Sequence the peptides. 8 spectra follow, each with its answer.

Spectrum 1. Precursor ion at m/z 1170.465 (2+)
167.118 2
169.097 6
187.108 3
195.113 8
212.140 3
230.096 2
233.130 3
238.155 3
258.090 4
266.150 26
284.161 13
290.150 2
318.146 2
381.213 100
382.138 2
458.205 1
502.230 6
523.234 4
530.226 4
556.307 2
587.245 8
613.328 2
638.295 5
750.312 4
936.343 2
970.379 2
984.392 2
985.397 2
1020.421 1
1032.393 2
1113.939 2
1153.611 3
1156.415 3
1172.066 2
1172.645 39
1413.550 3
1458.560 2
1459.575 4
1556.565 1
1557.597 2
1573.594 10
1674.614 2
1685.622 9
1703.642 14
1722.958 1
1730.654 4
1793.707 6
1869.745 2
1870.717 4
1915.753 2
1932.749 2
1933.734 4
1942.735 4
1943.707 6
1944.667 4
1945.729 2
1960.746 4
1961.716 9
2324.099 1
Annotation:
169.097	y2-18
187.108	y2
266.150	y3-18
284.161	y3
318.146	int(GPY)
381.213	y4
382.138	int(EHD)
523.234	int(PC(+57.02)PPA)
530.226	b5-18
587.245	b6-18
638.295	y6
750.312	b7-18
1458.560	b12
1573.594	b13
Candidate: ETGPYGYC(+57.02)TYEHDEPC(+57.02)PPAP
Confidence: 90%
Next best: none found
Molecular formula: C102H138N24O36S2
Calculated monoisotopic mass: 2338.9147 Da
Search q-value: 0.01
Measured neutral mass: 2338.915 Da
Residues whose order the peaks leave open: E1-H12, P15-C16, A19-P20

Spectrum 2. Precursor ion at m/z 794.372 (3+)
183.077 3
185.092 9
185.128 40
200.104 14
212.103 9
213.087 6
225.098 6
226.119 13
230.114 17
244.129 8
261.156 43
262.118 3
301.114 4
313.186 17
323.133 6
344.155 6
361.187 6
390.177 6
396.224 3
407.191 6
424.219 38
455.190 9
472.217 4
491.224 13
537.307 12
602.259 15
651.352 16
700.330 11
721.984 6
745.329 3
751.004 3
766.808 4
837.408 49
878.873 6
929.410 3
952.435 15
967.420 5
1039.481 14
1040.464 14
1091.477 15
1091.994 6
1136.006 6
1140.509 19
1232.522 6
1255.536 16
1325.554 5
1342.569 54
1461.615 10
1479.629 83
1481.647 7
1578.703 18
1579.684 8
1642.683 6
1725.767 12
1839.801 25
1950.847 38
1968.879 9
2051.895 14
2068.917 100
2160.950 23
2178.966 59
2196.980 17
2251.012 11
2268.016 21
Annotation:
185.128	b2
200.104	int(AQ)
212.103	int(QT-18)
225.098	int(HS)
230.114	int(QT)
244.129	y2-17
261.156	y2
262.118	int(NF)
301.114	int(GEN)
313.186	b3
344.155	int(TQN)
361.187	int(NFV)
390.177	int(QNF)
396.224	b4-18
407.191	y3-17
424.219	y3
472.217	int(QTQN)
491.224	int(TQNF)
537.307	y4
651.352	y5
837.408	y7
952.435	y8
1039.481	y9
1140.509	y10
1255.536	y11
1325.554	y12-17
1342.569	y12
1461.615	y13-18
1479.629	y13
1578.703	y14
1725.767	y15
1839.801	y16
1950.847	y17-17
2051.895	y18-17
2068.917	y18
2178.966	y19-18
2196.980	y19
2251.012	y20-17
2268.016	y20
Candidate: LAQTQNFVHSDTSDGENLYNK
Confidence: 99%
Next best: none found
Molecular formula: C101H153N29O38
Calculated monoisotopic mass: 2380.0931 Da
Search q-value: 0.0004
Measured neutral mass: 2380.094 Da
Residues whose order the peaks leave open: T4-Q5, G15-E16, N20-K21

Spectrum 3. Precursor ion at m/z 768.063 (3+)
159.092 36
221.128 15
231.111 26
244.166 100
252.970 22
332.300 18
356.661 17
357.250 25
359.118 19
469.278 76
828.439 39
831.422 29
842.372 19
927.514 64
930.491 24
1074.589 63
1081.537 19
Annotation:
159.092	immonium W
221.128	a2
231.111	b2-18
244.166	y2
357.250	y3
359.118	int(DQD)
828.439	y7
927.514	y8
1074.589	y9
Candidate: FTVWYYPTAVFVDQDILPK
Confidence: 90%
Next best: none found
Molecular formula: C114H160N22O29
Calculated monoisotopic mass: 2301.1722 Da
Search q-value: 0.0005
Measured neutral mass: 2301.167 Da
Residues whose order the peaks leave open: F1-V10, D13-I16, P18-K19

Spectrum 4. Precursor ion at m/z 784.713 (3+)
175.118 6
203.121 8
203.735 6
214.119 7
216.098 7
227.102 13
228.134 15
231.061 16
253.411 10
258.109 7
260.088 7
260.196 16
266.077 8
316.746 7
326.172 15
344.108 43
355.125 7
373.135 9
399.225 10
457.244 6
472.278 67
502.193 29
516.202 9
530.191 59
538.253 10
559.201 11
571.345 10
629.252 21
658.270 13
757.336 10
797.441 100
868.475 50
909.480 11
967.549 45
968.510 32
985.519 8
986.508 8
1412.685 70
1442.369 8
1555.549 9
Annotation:
214.119	int(AAA)
227.102	int(PE)
231.061	int(DD)
258.109	int(DAA)
260.196	y2
326.172	int(PEV)
344.108	b3
373.135	int(DDAA)
399.225	y7^2
472.278	y4
502.193	a4
530.191	b4
538.253	int(PEVPD)
571.345	y5
629.252	b5
797.441	y7
868.475	y8
967.549	y9
Candidate: (+42.01)-ADDWVVDDDAAAVVAPEVPDIK
Confidence: 90%
Next best: none found
Molecular formula: C104H158N24O38
Calculated monoisotopic mass: 2351.1169 Da
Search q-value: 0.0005
Measured neutral mass: 2351.117 Da
Residues whose order the peaks leave open: A1-D3, V6-V13, P16-E17, P19-D20, I21-K22

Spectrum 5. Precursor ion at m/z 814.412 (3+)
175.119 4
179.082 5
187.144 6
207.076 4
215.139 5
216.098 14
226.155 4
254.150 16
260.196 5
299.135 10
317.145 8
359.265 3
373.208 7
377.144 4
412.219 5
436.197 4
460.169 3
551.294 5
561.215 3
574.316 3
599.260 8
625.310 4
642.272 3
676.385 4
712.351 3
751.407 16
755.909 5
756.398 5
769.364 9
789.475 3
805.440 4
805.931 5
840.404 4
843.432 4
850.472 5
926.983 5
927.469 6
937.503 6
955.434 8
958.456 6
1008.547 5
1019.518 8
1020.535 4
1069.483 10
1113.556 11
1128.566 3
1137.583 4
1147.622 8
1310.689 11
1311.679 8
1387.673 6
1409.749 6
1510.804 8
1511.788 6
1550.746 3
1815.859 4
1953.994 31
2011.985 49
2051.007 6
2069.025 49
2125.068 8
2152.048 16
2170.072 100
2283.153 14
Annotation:
187.144	int(TI-28)
215.139	int(TI)
254.150	b3-18
260.196	y2
359.265	y3
373.208	b4
460.169	int(DTNE)
574.316	y10^2
676.385	y6
755.909	y13^2
769.364	b14^2
789.475	y7
805.440	y14^2
926.983	y16^2
1019.518	y9
1113.556	b11-18
1147.622	y10
1310.689	y11
1409.749	y12
1510.804	y13
1953.994	y17
2051.007	y18-18
2069.025	y18
2152.048	y19-18
2170.072	y19
2283.153	y20
Candidate: GTITDTNEVTVYKDDLSTEVIK
Confidence: 99%
Next best: none found
Molecular formula: C105H173N25O41
Calculated monoisotopic mass: 2440.2221 Da
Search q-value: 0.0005
Measured neutral mass: 2440.214 Da
Residues whose order the peaks leave open: G1-T2, N7-E8, S17-E19, I21-K22
Further peaks fit a co-eluting peptide: SQTLPVGAHYSYEASVSLYNVR (3+, m/z 814.41): y1 175.119, b2 216.098, b3 317.145, y4 551.294, y6 751.407, y7 850.472, y8 937.503, y9 1008.547, y10 1137.583, y13 1550.746, y16 1815.859, y18 2011.985, y19 2125.068

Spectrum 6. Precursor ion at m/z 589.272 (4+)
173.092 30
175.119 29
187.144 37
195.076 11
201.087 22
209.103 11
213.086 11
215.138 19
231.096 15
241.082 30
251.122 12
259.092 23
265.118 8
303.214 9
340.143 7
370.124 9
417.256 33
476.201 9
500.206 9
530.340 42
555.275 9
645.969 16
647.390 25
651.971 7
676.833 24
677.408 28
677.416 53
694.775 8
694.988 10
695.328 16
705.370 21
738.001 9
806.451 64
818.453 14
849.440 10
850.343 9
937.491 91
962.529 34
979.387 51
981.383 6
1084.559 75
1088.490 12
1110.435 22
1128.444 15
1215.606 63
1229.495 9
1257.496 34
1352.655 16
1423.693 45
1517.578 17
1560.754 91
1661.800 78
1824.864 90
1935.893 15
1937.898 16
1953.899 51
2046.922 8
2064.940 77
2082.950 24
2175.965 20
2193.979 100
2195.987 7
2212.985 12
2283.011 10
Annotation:
173.092	int(AE-28)
175.119	y1
201.087	int(AE)
209.103	int(HA)
231.096	int(EE-28)
241.082	int(EE-18)
259.092	int(EE)
265.118	int(YT)
303.214	y2
340.143	int(AHM)
417.256	y3
530.340	y4
651.971	y15^3
676.833	y10^2
677.408	y5
694.988	y16^3
695.328	y16^3 isotope
738.001	y17^3
806.451	y6
937.491	y7
1084.559	y8
1215.606	y9
1352.655	y10
1423.693	y11
1560.754	y12
1661.800	y13
1824.864	y14
1935.893	y15-18
1953.899	y15
2064.940	y16-18
2082.950	y16
2193.979	y17-18
2283.011	y18
Candidate: AAEEEYTHAHMFMEFLNKR
Confidence: 99%
Next best: none found
Molecular formula: C104H152N28O31S2
Calculated monoisotopic mass: 2353.0620 Da
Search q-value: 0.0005
Measured neutral mass: 2353.059 Da
Residues whose order the peaks leave open: none

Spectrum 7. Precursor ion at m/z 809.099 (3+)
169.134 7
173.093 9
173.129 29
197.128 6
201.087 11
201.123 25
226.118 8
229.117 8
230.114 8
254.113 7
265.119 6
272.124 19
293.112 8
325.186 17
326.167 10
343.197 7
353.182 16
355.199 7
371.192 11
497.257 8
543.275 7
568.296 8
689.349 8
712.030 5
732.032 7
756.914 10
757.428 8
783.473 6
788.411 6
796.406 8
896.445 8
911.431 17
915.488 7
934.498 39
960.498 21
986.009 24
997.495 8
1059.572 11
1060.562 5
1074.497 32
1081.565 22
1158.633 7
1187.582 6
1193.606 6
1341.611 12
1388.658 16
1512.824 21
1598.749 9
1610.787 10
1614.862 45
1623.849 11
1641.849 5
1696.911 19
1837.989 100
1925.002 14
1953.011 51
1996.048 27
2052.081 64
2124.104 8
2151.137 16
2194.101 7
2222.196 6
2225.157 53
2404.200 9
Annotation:
173.129	a2
201.123	b2
325.186	int(PLN)
934.498	y8
1081.565	y9
1696.911	y14
1925.002	y16
1996.048	y17
2124.104	y18
2225.157	y19
Candidate: TVTQADLPKDFKFPLNTNTFK
Confidence: 90%
Next best: none found
Molecular formula: C112H173N27O33
Calculated monoisotopic mass: 2424.2689 Da
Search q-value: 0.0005
Measured neutral mass: 2424.275 Da
Residues whose order the peaks leave open: T1-V2, D6-L7, P8-K12, P14-K21

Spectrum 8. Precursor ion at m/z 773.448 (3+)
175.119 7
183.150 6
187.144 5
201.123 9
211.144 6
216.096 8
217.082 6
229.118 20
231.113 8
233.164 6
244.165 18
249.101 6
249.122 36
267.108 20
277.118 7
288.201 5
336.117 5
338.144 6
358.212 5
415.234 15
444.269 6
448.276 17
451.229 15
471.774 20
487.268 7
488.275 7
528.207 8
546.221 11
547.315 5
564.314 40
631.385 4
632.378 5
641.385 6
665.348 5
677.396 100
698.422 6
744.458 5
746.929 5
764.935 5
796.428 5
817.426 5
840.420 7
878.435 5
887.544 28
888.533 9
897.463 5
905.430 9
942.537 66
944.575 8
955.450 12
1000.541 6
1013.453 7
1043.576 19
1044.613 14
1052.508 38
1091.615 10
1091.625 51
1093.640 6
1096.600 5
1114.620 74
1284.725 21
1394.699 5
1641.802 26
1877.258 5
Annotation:
183.150	int(LP-28)
201.123	int(IS)
211.144	int(LP)
249.101	b2-18
267.108	b2
338.144	b3
358.212	int(PLF)
415.234	int(PLFG)
444.269	b8^2
448.276	y4
451.229	b4
471.774	y8^2
564.314	b5
677.396	b6
698.422	y6
887.544	b8
942.537	y8
1043.576	y9
1091.625	b10
1096.600	y10-18
1114.620	y10
1284.725	y12
Candidate: HEAIILPLFGIATPFHISTIK
Confidence: 99%
Next best: none found
Molecular formula: C112H176N26O27
Calculated monoisotopic mass: 2317.3198 Da
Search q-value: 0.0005
Measured neutral mass: 2317.322 Da
Residues whose order the peaks leave open: H1-E2, P7-L8, P14-F15, H16-I17, S18-K21

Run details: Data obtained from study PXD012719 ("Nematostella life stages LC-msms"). Sample: Nematostella vectensis. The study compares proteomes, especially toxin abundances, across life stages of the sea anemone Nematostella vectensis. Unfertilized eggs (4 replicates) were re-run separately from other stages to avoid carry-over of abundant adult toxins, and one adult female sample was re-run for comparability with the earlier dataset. Digestion protease: trypsin. The spectra were recorded on Q Exactive. Fragments with a clear isotope pattern were recalculated as singly charged ions.